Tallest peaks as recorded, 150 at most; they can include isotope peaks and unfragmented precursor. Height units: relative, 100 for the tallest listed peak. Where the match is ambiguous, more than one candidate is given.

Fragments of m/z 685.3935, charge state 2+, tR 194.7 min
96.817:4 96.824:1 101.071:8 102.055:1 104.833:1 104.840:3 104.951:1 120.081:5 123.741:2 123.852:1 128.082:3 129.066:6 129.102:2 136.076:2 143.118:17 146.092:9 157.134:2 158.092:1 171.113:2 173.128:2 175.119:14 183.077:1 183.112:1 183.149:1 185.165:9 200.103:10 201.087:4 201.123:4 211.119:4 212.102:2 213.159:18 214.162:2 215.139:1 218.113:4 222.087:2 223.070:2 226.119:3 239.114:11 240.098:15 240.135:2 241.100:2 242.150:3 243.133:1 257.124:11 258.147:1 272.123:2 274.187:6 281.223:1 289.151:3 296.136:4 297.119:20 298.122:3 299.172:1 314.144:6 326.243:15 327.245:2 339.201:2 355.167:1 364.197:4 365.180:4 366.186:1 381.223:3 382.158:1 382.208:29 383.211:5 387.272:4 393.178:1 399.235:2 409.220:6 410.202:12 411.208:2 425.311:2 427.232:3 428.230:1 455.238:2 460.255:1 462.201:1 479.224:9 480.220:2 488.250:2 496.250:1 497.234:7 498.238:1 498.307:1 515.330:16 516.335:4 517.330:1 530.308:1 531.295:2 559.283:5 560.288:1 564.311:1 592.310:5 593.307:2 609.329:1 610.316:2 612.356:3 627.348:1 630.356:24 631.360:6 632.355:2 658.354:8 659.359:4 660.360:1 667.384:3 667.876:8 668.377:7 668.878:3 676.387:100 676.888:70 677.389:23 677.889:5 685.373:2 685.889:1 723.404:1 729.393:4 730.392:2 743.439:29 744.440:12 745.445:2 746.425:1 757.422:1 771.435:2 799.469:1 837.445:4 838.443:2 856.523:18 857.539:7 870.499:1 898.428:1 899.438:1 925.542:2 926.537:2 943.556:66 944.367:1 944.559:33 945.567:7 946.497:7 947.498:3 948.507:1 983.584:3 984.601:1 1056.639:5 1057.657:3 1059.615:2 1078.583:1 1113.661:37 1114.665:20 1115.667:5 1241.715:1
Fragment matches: 175.119 [y1], 274.187 [y2], 387.272 [y3], 515.330 [y4], 630.356 [y5], 743.439 [y6], 856.523 [y7], 943.556 [y8], 1056.639 [y9], 1113.661 [y10], 1241.715 [y11], 257.124 [b2], 314.144 [b3], 427.232 [b4], 627.348 [b6], 158.092 [y1-NH3], 498.307 [y4-NH3], 925.542 [y8-H2O], 239.114 [b2-H2O], 240.098 [b2-NH3], 296.136 [b3-H2O], 297.119 [b3-NH3], 409.220 [b4-H2O], 410.202 [b4-NH3], 496.250 [b5-H2O], 497.234 [b5-NH3], 609.329 [b6-H2O], 610.316 [b6-NH3], 723.404 [b7-NH3], 837.445 [b8-H2O], 1078.583 [b10-H2O], 101.071 [a1], 399.235 [a4], 676.387 [precursor-H2O 2+], 143.118 [int GI-CO], 171.113 [int GI], 173.128 [int IS-CO], 183.112 [int IS-H2O], 185.165 [int LV-CO], 201.123 [int IS], 213.159 [int LV], 240.135 [int GIS-H2O], 242.150 [int QL], 258.147 [int GIS], 299.172 [int QGI], 214.162 [int LV 13C], 241.100 [b2-NH3 13C], 298.122 [b3-NH3 13C], 411.208 [b4-NH3 13C], 498.238 [b5-NH3 13C], 516.335 [y4 13C], 631.360 [y5 13C], 676.888 [precursor-H2O 2+ 13C], 677.389 [precursor-H2O 2+ 13C2], 677.889 [precursor-H2O 2+ 13C3], 744.440 [y6 13C], 745.445 [y6 13C2], 838.443 [b8-H2O 13C], 926.537 [y8-H2O 13C], 944.559 [y8 13C], 945.567 [y8 13C2], 1114.665 [y10 13C], 1115.667 [y10 13C2]
Putative peptide: QQGISLLDQLVR (99%)
Precursor error: -0.0 ppm
Cleavages seen: 11 of 11
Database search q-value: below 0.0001

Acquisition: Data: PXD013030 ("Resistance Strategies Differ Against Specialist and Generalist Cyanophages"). Recorded for this sample: organism: Synechococcus; treatment: uninfected. Proteins were proteolysed with trypsin. Instrument used: Q Exactive. Fragmentation used: HCD.